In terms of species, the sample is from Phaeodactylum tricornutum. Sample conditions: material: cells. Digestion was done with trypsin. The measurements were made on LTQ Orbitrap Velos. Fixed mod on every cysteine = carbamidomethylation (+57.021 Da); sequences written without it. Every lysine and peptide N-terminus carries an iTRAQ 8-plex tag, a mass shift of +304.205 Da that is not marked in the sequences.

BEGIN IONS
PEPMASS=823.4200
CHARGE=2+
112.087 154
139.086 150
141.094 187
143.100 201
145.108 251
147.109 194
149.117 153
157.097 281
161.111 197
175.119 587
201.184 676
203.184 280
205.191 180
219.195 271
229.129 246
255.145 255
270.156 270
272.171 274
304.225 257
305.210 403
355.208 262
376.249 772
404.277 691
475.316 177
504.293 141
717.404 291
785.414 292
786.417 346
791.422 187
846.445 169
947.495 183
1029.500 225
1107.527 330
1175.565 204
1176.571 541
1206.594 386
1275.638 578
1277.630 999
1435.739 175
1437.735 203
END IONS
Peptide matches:
* AVCTEAGM(ox)FALR (90%)
Modified residues: oxidation on M8
Molecular formula: C63[13C]7H116N19[15N]O21S2
Calculated monoisotopic mass: 1644.8271 Da
Mass error: -1.0 ppm
Explained intensity: 29%
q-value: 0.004
Source protein: AAA+ ATPase domain-containing protein (PTTT1_LOCUS20217, A0A8J9X3G6)
Protein positions: 327-338
Taxon: Phaeodactylum tricornutum
Precursor neutral mass: 1644.825 Da
Annotation:
112.087 Imm-R-NH3
175.119 y1
305.210 cleaved tag
376.249 b1
475.316 b2
717.404 y7-CH4SO
791.422 prec-CH4SO^2+
846.445 y8-CH4SO
947.495 y9-CH4SO
1107.527 y10-CH4SO
1206.594 y11-CH4SO